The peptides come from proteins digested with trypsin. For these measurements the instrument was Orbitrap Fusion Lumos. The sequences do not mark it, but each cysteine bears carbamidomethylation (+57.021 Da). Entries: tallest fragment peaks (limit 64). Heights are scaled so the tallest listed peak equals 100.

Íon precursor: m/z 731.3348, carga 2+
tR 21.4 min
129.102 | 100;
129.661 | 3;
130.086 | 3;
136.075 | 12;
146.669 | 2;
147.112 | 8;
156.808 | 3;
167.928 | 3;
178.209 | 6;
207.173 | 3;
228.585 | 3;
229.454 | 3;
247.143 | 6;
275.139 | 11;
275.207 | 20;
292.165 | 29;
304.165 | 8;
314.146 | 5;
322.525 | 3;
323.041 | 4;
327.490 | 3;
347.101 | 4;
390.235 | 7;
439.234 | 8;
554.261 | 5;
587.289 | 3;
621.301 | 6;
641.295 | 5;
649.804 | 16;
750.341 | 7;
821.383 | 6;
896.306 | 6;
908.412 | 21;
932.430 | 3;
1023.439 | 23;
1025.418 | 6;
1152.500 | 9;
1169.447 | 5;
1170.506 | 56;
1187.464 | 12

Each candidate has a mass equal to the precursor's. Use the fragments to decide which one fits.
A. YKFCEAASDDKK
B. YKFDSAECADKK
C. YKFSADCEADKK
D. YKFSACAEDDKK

The answer is B, YKFDSAECADKK. Matched fragment ions of the b and y series: 9 for A, 15 for B, 10 for C and 9 for D.

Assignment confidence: 99%
What each peak is: y1-18 129.102; y10 1170.506; b2 292.165; y9 1023.439; y8 908.412; y2 275.207; y11^2 649.804; Y immonium 136.075; b10 1187.464; b2-17 275.139; y10-18 1152.500; b3 439.234; y1 147.112; y6 750.341; y3 390.235; y5 621.301; y7 821.383; b4 554.261; b10-18 1169.447; b5 641.295; internal CAD 347.101; y1-17 130.086